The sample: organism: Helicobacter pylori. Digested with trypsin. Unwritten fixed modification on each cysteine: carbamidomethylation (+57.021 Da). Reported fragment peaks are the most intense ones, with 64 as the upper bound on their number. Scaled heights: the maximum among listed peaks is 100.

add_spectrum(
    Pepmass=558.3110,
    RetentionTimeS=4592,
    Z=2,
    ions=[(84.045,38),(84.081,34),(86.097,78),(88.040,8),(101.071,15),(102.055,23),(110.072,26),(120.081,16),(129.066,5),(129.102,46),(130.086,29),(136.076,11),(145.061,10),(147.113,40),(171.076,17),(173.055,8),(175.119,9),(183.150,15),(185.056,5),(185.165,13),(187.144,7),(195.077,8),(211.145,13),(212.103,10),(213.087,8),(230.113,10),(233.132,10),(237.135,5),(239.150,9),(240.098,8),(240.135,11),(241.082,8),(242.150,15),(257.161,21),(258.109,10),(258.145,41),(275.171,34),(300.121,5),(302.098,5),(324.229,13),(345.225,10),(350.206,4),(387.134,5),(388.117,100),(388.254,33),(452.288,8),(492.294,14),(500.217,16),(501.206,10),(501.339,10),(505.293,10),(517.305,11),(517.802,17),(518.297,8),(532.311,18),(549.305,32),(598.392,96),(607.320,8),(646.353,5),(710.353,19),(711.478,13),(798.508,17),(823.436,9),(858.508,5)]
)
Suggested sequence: QEM[Oxidation]LPIIQK (0.99)
Modified residues: oxidation on M3; Molecular formula: C49H86N12O15S; Monoisotopic mass: 1114.6056 Da; Precursor mass error: +1.6 ppm; Bond coverage: 7 of 8; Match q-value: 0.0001
Peak annotations: {"84.045": "imm E-H2O", "84.081": "imm K-NH3", "86.097": "imm L/I", "101.071": "a1", "102.055": "imm E", "129.102": "y1-H2O", "130.086": "y1-NH3", "147.113": "y1", "183.150": "int(LP-CO)", "211.145": "int(LP)", "230.113": "a2", "240.098": "b2-H2O", "241.082": "b2-NH3", "242.150": "int(IQ)", "257.161": "y2-H2O", "258.109": "b2", "258.145": "y2-NH3", "275.171": "y2", "324.229": "int(LPI)", "387.134": "b3-H2O", "388.117": "b3-NH3", "388.254": "y3", "452.288": "int(PIIQ)", "500.217": "b4-H2O", "501.206": "b4-NH3", "501.339": "y4", "549.305": "precursor-H2O++", "598.392": "y5", "710.353": "b6-H2O", "711.478": "y6", "823.436": "b7-H2O", "858.508": "y7"}